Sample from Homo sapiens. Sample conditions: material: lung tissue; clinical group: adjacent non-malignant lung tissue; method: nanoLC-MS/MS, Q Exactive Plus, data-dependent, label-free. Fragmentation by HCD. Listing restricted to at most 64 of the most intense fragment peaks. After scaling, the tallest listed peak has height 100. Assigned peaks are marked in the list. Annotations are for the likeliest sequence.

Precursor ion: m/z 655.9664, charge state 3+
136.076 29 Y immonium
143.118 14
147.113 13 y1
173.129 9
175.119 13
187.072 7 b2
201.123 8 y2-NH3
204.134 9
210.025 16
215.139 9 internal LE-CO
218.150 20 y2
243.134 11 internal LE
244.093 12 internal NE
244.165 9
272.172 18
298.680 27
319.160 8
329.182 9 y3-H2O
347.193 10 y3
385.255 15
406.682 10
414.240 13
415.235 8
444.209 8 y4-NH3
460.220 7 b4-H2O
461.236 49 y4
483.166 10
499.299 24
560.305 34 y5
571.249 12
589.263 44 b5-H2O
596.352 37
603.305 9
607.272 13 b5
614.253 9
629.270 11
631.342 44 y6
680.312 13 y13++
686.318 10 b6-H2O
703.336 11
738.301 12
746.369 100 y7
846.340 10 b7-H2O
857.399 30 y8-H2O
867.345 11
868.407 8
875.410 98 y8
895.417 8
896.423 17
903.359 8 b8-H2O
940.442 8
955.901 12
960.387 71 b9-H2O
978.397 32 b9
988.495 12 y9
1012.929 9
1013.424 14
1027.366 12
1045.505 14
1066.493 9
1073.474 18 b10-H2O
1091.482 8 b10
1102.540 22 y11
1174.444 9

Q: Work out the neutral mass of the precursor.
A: 1964.877 Da, from (m/z − 1.00728) × 3.

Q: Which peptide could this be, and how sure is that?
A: EGYKEPC(+57.02)GGLEDAVNEAK
Assignment confidence: almost certain

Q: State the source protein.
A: Collagen alpha-1(VI) chain (COL6A1, P12109), residues 163 to 180.

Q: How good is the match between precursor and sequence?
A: Computed m/z 655.9668, giving -0.6 ppm error.

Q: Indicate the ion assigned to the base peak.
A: The peak at m/z 746.369 is assigned to y7, which represents the last 7 residues (DAVNEAK), charge 1+.

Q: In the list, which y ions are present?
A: y1, y2, y3, y4, y5, y6, y7, y8, y9, y11 and y13.